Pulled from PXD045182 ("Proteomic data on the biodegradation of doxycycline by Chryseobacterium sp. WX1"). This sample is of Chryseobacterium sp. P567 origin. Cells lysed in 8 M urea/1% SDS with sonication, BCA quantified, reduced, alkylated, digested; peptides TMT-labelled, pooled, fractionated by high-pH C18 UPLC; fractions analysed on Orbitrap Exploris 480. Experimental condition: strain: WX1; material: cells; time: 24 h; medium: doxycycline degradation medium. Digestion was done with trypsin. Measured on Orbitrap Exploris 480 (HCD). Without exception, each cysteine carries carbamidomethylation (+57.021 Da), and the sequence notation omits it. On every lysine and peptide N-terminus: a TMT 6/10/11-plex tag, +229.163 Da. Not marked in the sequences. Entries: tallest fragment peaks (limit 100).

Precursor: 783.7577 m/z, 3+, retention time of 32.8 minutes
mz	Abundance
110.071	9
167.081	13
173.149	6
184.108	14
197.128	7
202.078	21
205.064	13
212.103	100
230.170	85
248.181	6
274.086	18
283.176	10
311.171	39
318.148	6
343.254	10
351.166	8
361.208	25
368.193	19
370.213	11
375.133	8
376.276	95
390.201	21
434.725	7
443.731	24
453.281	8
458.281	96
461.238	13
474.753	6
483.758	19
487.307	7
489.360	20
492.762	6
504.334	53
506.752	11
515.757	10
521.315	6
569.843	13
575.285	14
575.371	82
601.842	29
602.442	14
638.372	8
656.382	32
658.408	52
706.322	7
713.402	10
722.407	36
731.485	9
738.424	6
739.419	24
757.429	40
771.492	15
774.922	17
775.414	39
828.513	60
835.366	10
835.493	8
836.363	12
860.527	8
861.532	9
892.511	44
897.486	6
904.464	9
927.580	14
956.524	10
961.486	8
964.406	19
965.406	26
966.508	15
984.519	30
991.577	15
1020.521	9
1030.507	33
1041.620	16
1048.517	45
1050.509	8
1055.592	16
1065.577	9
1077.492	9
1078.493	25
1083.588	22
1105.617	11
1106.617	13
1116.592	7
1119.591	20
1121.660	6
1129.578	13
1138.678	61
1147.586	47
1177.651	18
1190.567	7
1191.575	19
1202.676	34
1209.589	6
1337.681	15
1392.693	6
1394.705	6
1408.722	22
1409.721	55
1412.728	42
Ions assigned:
ion	m/z
cleaved tag	230.170
internal VPN	311.171
internal GLM[Oxidation]	318.148
b1	343.254
internal PNVG	368.193
y1	376.276
b2	458.281
y2-17	487.307
y2	504.334
y9-64^2	569.843
y3	575.371
y9^2	601.842
b4-18	638.372
b4	656.382
y4-64	658.408
y4	722.407
b5-18	739.419
b5	757.429
y5-64	771.492
y6-64	828.513
y5	835.493
y6	892.511
b7-64	897.486
b6	904.464
y7-64	927.580
b7	961.486
b8-64	984.519
y7	991.577
a8	1020.521
b8-18	1030.507
y8-64	1041.620
b8	1048.517
b9-64	1083.588
y8	1105.617
y8+i	1106.617
a9	1119.591
b9-18	1129.578
y9-64	1138.678
b9	1147.586
y9	1202.676
Interpretation: LDPTTM[Oxidation]GSVPNVGLM[Oxidation]AQK
Confidence: 0.99
Modified residues: oxidation on M6 and oxidation on M15; Formula: C95[13C]8H175N23[15N]2O32S2; Calculated mass: 2348.2485 Da; Bonds covered: 16 of 17; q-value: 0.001; Order not fixed by the main ion series: P3-T4